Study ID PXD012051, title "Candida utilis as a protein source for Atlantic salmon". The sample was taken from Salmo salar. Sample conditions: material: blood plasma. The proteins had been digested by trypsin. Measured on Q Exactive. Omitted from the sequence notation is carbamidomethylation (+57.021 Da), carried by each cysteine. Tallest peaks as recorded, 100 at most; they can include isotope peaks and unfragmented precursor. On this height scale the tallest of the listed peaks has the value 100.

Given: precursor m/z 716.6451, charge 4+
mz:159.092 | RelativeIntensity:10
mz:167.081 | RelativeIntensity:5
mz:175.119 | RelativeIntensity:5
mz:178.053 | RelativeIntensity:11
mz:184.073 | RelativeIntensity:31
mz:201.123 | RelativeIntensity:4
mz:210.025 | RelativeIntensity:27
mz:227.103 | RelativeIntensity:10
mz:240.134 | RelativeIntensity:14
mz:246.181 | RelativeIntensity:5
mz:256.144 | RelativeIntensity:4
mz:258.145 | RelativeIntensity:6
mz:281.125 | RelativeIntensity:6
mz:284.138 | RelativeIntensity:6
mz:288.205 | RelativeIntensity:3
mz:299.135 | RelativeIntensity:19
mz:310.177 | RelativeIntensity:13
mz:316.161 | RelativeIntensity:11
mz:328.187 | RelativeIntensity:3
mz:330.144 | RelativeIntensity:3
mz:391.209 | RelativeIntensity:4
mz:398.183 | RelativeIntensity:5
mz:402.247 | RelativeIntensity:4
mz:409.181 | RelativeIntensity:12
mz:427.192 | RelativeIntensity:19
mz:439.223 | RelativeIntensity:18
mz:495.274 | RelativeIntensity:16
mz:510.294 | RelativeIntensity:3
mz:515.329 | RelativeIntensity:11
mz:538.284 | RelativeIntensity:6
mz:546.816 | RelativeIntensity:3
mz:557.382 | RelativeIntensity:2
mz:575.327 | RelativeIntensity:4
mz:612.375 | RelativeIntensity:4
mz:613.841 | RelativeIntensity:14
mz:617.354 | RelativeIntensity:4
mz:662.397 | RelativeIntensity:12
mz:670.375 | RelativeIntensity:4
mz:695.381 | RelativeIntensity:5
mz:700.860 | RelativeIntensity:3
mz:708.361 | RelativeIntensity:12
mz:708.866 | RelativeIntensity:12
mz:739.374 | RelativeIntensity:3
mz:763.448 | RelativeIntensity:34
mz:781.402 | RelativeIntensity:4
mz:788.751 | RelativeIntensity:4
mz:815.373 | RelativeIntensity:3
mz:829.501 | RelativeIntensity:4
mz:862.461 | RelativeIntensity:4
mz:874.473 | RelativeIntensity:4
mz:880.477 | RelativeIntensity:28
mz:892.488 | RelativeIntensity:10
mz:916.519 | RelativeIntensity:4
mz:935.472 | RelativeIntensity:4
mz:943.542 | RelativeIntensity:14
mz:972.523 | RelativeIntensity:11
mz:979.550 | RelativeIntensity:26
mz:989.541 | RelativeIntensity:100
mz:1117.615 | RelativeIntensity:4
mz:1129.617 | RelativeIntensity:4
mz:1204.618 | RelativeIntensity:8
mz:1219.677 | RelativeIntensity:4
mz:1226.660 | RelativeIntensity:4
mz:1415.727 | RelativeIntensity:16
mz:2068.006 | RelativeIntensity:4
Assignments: 175.119 y1, 201.123 internal-SL, 227.103 internal-PE, 240.134 internal-LGS-H2O, 258.145 internal-LGS, 281.125 internal-PNS-H2O, 288.205 y2, 299.135 internal-PNS, 310.177 b3, 328.187 internal-VVE, 391.209 b7²⁺, 402.247 y3, 427.192 internal-PNSQ, 439.223 b4, 495.274 y8²⁺, 510.294 a5, 515.329 y4, 538.284 b5, 546.816 b10²⁺, 575.327 b11²⁺, 662.397 y5, 708.361 y12²⁺, 708.866 y12²⁺ iso1, 763.448 y6, 781.402 b7, 862.461 b8-H2O, 874.473 y7-H2O, 880.477 b8, 892.488 y7, 972.523 y8-NH3, 979.550 b9, 989.541 y8, 1117.615 y9, 1204.618 y10, 1219.677 b12-NH3, 1415.727 y12
Call: [-17.0265]-QVVEVDKVVLGSLVPNSQPETFINIR, 99%
Molecular formula: C129H211N33O40
Theoretical neutral mass: 2862.5491 Da
Precursor error: +0.8 ppm
From protein: Venom factor isoform X1 (LOC106592053, A0ABM3DZ83)
Observed mass: 2862.551 Da
Order not fixed by the main ion series: Q1-V3, D6-K7, S12-V14, P15-N16